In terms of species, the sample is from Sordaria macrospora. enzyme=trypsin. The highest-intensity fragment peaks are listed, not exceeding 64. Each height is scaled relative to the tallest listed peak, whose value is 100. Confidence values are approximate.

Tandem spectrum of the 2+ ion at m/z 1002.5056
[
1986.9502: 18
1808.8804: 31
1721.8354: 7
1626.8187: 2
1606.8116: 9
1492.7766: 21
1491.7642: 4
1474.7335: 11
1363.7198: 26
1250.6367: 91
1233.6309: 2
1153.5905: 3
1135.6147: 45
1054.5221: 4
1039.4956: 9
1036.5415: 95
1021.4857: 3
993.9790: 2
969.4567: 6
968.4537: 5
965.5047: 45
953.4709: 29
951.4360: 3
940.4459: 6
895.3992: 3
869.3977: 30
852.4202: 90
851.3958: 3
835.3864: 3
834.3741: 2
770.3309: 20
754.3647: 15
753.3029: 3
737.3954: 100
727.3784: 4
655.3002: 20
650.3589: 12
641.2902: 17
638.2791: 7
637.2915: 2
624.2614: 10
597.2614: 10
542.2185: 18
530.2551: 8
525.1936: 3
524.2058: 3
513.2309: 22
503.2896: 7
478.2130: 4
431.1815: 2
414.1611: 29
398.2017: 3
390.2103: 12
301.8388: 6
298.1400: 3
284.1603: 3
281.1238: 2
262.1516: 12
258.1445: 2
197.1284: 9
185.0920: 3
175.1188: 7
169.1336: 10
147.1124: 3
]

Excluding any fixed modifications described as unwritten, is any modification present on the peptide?
Yes. On the peptide: deamidation on N12.

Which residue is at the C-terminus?
Residue: arginine (R).

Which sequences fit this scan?
VPSNDQIDVALN[Deamidated]SFLQSR 99%

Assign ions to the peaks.
169.1336 a2
175.1188 y1
185.0920 internal PS
197.1284 b2
262.1516 y2
284.1603 b3
390.2103 y3
398.2017 b4
414.1611 internal PSND
503.2896 y4
513.2309 b5
542.2185 internal PSNDQ
624.2614 b6-NH3
641.2902 b6
650.3589 y5
655.3002 internal PSNDQI
737.3954 y6
754.3647 b7
835.3864 y7-NH3
851.3958 b8-H2O
852.4202 y7
869.3977 b8
951.4360 b9-NH3
965.5047 y8
968.4537 b9
969.4567 b9 iso1
993.9790 prec-NH3++
1021.4857 b10-H2O
1036.5415 y9
1039.4956 b10
1135.6147 y10
1250.6367 y11
1363.7198 y12
1474.7335 y13-NH3
1491.7642 y13
1606.8116 y14

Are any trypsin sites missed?
None.

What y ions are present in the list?
y1, y2, y3, y4, y5, y6, y7, y8, y9, y10, y11, y12, y13 and y14.

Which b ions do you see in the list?
b2, b3, b4, b5, b6, b7, b8, b9 and b10.

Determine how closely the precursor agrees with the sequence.
The computed m/z is 1002.5053; the error is therefore +0.3 ppm.